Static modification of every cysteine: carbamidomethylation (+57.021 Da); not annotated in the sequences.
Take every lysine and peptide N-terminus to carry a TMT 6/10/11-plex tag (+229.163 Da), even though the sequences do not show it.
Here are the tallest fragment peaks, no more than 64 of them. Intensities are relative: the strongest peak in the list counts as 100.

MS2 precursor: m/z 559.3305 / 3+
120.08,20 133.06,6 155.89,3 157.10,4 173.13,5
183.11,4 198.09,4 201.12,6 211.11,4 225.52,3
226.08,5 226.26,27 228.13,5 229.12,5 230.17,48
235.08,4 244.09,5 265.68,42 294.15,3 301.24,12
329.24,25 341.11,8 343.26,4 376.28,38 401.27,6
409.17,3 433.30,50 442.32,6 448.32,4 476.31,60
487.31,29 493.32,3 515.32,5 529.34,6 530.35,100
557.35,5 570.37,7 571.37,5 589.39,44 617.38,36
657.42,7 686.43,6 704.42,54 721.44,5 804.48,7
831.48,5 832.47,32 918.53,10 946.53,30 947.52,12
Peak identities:
immonium F 120.08
internal-LS-28 173.13
internal-LS-18 183.11
internal-LS 201.12
internal-NL 228.13
internal-ID 229.12
tag ion 230.17
internal-DQ 244.09
y3^2 265.68
a1 301.24
b1 329.24
y1 376.28
y2 433.30
a2 448.32
b2 476.31
y3 530.35
b3 589.39
y4 617.38
b4 704.42
a5 804.48
b5 832.47
a6 918.53
b6 946.53
Top hit: VFIDQNLSPGK
Confidence: 99%
Other possibilities: none
Mods: only the fixed ones
Calculated mass: 1674.9711 Da
Intensity explained: 77%
Protein match: Transcription factor Dp-1 (TFDP1, Q14186)
Position in protein: 16-26
Protein's organism: Homo sapiens
Measured neutral mass: 1674.970 Da

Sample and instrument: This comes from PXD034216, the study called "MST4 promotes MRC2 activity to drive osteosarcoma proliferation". Taxonomy: Homo sapiens. Recorded for this sample: strain: SaOS-2; material: osteosarcoma cells; tmt mix: MST4 overexpression and empty vector control, three replicates each. Peptides were produced with trypsin as the protease. Measured on Orbitrap Fusion (HCD).